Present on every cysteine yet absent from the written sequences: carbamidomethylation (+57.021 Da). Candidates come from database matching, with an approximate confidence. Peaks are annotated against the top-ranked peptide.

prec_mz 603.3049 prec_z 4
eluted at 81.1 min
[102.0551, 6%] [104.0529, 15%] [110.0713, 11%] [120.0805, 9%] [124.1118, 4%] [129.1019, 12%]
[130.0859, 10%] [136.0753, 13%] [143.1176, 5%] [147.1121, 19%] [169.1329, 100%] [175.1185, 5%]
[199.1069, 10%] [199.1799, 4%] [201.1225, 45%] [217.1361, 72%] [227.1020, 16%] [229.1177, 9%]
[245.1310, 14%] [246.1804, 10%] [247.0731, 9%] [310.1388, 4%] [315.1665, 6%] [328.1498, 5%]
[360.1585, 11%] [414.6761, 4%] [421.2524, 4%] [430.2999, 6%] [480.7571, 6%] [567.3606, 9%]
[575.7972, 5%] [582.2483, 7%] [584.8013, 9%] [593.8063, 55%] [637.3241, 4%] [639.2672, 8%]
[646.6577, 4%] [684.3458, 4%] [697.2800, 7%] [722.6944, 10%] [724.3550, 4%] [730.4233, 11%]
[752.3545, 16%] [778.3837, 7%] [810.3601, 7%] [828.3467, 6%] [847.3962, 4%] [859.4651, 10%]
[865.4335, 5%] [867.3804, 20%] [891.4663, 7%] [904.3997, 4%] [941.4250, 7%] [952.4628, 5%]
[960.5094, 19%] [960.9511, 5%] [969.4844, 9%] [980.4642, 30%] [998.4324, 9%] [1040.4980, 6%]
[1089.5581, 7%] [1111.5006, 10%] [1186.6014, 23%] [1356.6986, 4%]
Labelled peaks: 217.1361 is a2; 593.8063 is y10++; 201.1225 is int DI-CO; 1186.6014 is y10; 960.5094 is y8; 147.1121 is y1; 227.1020 is int PE; 104.0529 is Imm-M; 245.1310 is b2; 136.0753 is Imm-Y; 129.1019 is y1-H2O; 110.0713 is Imm-H; 730.4233 is y6; 360.1585 is b3; 199.1069 is int PE-CO; 130.0859 is y1-NH3; 246.1804 is y2; 1111.5006 is b10; 859.4651 is y7; 722.6944 is y19+++; 969.4844 is y17++; 584.8013 is y10-H2O++; 567.3606 is y5; 247.0731 is int MD; 229.1177 is int DI; 1089.5581 is y9; 430.2999 is y4; 480.7571 is y8++; 102.0551 is Imm-E; 328.1498 is int PET; 421.2524 is int HLGI; 310.1388 is int PET-H2O; 1356.6986 is y12; 646.6577 is y17+++; 684.3458 is y18+++
ID: LMDIDSEHLGIPETEYHAIVK
Chance of being right: 99%
Molecular formula: C107H168N26O35S
Monoisotopic mass: 2409.1886 Da
Mass error: +0.8 ppm
Intensity explained: 61%
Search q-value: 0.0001
Taxon: Marchantia polymorpha
Order not fixed by the main ion series: L1-M2, D5-L9, A18-I19

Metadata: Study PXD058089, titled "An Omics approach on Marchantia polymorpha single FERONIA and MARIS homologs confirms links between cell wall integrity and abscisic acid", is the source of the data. The biological source of the sample is Marchantia polymorpha. Conditions of this sample: run type: fraction series; material: thallus with rhizoids; pooled conditions: Tak-1, Tak-2, Mpfer-1, Mpmri-1; extract: strong cation exchange fractionation; fraction: SCX fraction 7. Digestion enzyme: trypsin. Note that the data were acquired on Q Exactive Plus with HCD fragmentation.